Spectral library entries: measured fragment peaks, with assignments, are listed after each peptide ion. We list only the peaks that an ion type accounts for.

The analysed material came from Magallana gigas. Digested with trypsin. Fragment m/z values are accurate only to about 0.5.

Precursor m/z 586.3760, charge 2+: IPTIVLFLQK
mz: 211.17 | RelativeIntensity: 4 | annotation: b2
mz: 312.28 | RelativeIntensity: 5 | annotation: b3
mz: 388.39 | RelativeIntensity: 3 | annotation: y3
mz: 397.33 | RelativeIntensity: 4 | annotation: a4
mz: 425.42 | RelativeIntensity: 5 | annotation: b4
mz: 472.45 | RelativeIntensity: 15 | annotation: y8-H2O(2+)
mz: 506.33 | RelativeIntensity: 3 | annotation: b5-H2O
mz: 524.37 | RelativeIntensity: 9 | annotation: b5
mz: 529.94 | RelativeIntensity: 100 | annotation: y9(2+)
mz: 535.38 | RelativeIntensity: 15 | annotation: y4
mz: 577.51 | RelativeIntensity: 44 | annotation: precursor-H2O(2+)
mz: 637.46 | RelativeIntensity: 5 | annotation: b6
mz: 648.44 | RelativeIntensity: 20 | annotation: y5
mz: 649.46 | RelativeIntensity: 6 | annotation: y5 13C
mz: 747.52 | RelativeIntensity: 40 | annotation: y6
mz: 748.51 | RelativeIntensity: 13 | annotation: y6 13C
mz: 756.50 | RelativeIntensity: 4 | annotation: a7
mz: 784.54 | RelativeIntensity: 4 | annotation: b7
mz: 860.58 | RelativeIntensity: 12 | annotation: y7
mz: 861.52 | RelativeIntensity: 4 | annotation: y7 13C
mz: 961.61 | RelativeIntensity: 23 | annotation: y8
mz: 962.58 | RelativeIntensity: 7 | annotation: y8 13C
mz: 1058.61 | RelativeIntensity: 7 | annotation: y9
Probability correct: 0.99

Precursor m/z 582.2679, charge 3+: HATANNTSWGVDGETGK
mz: 355.84 | RelativeIntensity: 15 | annotation: b7(2+)
mz: 390.33 | RelativeIntensity: 28 | annotation: b8-H2O(2+)
mz: 399.27 | RelativeIntensity: 6 | annotation: b8(2+)
mz: 474.59 | RelativeIntensity: 25 | annotation: y9(2+)
mz: 483.32 | RelativeIntensity: 29 | annotation: b9-H2O(2+)
mz: 491.27 | RelativeIntensity: 8 | annotation: y5
mz: 492.45 | RelativeIntensity: 9 | annotation: b9(2+)
mz: 511.92 | RelativeIntensity: 9 | annotation: b10-H2O(2+)
mz: 518.27 | RelativeIntensity: 12 | annotation: y10(2+)
mz: 520.73 | RelativeIntensity: 22 | annotation: b10(2+)
mz: 570.45 | RelativeIntensity: 100 | annotation: b11(2+)
mz: 606.25 | RelativeIntensity: 27 | annotation: y6
mz: 607.29 | RelativeIntensity: 8 | annotation: y6 13C
mz: 705.35 | RelativeIntensity: 11 | annotation: y7
mz: 710.39 | RelativeIntensity: 6 | annotation: b7
mz: 720.97 | RelativeIntensity: 14 | annotation: b14(2+)
mz: 762.41 | RelativeIntensity: 47 | annotation: y8
mz: 763.39 | RelativeIntensity: 17 | annotation: y8 13C
mz: 771.57 | RelativeIntensity: 11 | annotation: b15(2+)
mz: 797.36 | RelativeIntensity: 13 | annotation: b8
mz: 948.37 | RelativeIntensity: 16 | annotation: y9
mz: 949.43 | RelativeIntensity: 7 | annotation: y9 13C
mz: 1035.46 | RelativeIntensity: 7 | annotation: y10
Probability correct: 0.99

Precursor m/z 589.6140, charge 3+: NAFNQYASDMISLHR
mz: 186.07 | RelativeIntensity: 2 | annotation: b2
mz: 333.25 | RelativeIntensity: 3 | annotation: b3
mz: 512.32 | RelativeIntensity: 2 | annotation: y4
mz: 515.48 | RelativeIntensity: 4 | annotation: y9(2+)
mz: 661.05 | RelativeIntensity: 5 | annotation: y11(2+)
mz: 718.03 | RelativeIntensity: 36 | annotation: y12(2+)
mz: 791.60 | RelativeIntensity: 100 | annotation: y13(2+)
Probability correct: 0.99

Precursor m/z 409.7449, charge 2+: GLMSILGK
mz: 143.11 | RelativeIntensity: 14 | annotation: a2
mz: 171.09 | RelativeIntensity: 19 | annotation: b2
mz: 204.16 | RelativeIntensity: 7 | annotation: y2
mz: 302.23 | RelativeIntensity: 6 | annotation: b3
mz: 317.27 | RelativeIntensity: 5 | annotation: y3
mz: 324.77 | RelativeIntensity: 15 | annotation: y6(2+)
mz: 381.19 | RelativeIntensity: 3 | annotation: y7(2+)
mz: 389.28 | RelativeIntensity: 3 | annotation: b4
mz: 400.67 | RelativeIntensity: 20 | annotation: precursor-H2O(2+)
mz: 430.35 | RelativeIntensity: 3 | annotation: y4
mz: 484.28 | RelativeIntensity: 2 | annotation: b5-H2O
mz: 502.32 | RelativeIntensity: 2 | annotation: b5
mz: 517.32 | RelativeIntensity: 26 | annotation: y5
mz: 518.33 | RelativeIntensity: 3 | annotation: y5 13C
mz: 615.35 | RelativeIntensity: 9 | annotation: b6
mz: 648.38 | RelativeIntensity: 100 | annotation: y6
mz: 649.33 | RelativeIntensity: 11 | annotation: y6 13C
Probability correct: 0.99